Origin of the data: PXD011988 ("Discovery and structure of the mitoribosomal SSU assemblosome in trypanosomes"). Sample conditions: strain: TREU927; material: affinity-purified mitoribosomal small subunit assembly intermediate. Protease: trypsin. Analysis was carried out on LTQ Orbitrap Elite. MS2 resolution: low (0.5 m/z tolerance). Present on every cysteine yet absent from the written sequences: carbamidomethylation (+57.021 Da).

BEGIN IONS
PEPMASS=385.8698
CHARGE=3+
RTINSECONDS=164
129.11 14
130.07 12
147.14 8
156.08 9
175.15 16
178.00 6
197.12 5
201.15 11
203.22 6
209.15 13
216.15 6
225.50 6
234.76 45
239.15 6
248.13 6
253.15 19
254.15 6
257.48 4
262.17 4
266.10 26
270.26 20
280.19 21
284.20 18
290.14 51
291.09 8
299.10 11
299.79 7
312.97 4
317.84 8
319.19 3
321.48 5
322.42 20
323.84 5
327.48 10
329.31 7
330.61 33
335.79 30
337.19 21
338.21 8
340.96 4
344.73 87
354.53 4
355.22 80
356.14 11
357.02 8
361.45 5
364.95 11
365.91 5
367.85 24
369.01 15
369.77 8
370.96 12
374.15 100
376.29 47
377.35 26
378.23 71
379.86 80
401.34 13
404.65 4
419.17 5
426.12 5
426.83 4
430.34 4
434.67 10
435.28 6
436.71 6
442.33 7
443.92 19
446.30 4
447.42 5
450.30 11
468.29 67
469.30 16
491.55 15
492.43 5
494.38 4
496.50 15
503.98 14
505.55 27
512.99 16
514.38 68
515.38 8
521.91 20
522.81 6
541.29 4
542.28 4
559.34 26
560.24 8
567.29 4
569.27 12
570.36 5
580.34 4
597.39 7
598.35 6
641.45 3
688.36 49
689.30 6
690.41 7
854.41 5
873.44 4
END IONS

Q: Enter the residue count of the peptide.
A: The peptide is 9 residues long.

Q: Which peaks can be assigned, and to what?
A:
147.14 → y1+ +K
284.20 → y2+ +H
355.22 → y3+ +A
468.29 → y4+ +L
234.76 → y4++
597.39 → y5+ +E
299.10 → y5++
443.92 → y7++ +CE
521.91 → y8++ +R
270.26 → b2+ +LR
430.34 → b3+ +C
559.34 → b4+ +E
280.19 → b4++
688.36 → b5+ +E
344.73 → b5++
401.34 → b6++ +L
436.71 → b7++ +A
505.55 → b8++ +H
129.11 → y1-H2O+
541.29 → b4-H2O+
335.79 → b5-H2O++
854.41 → b7-H2O+
496.50 → b8-H2O++
337.19 → y3-H2O+ or b8+++
379.86 → precursor-H2O+++
356.14 → y3+ M+1
469.30 → y4+ M+1
560.24 → b4+ M+1
689.30 → b5+ M+1

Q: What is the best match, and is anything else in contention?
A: LRCEELAHK, probability 99%

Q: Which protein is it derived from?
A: PROP1-like PPR domain-containing protein (TB927.1.2990, Q4GYS4), residues 372 to 380.

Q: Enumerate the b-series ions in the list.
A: b2, b3, b4, b5, b6, b7 and b8.

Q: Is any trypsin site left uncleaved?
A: missed=1; after R2.